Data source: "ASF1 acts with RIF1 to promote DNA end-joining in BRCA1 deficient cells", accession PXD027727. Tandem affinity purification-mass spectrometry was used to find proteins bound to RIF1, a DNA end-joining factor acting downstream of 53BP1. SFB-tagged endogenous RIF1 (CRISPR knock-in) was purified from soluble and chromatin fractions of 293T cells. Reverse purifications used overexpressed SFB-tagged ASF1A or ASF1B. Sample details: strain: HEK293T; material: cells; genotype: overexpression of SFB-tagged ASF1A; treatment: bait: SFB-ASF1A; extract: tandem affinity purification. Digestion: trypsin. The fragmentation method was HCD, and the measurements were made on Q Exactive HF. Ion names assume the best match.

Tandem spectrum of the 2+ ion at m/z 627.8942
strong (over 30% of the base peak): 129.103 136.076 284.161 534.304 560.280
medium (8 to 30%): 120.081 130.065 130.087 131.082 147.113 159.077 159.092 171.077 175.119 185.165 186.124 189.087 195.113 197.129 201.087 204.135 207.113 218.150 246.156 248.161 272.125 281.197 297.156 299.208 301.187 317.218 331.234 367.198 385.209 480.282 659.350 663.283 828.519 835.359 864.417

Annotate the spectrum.
147.113 = y1 +K; 218.150 = y2 +A; 331.234 = y3 +L; 828.519 = y8; 186.124 = b2 +GK; 299.208 = b3 +L; 129.103 = y1-H2O; 130.087 = y1-NH3; 281.197 = b3-H2O

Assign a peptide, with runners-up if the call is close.
1) GKLQPVSTILAK (prob. 99%)

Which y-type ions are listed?
y1, y2, y3 and y8.

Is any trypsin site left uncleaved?
1 found, after K2.

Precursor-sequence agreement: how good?
Since the calculated m/z is 627.8926, the error works out to +2.5 ppm.

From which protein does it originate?
Probable helicase with zinc finger domain (HELZ, P42694), residues 106 to 117.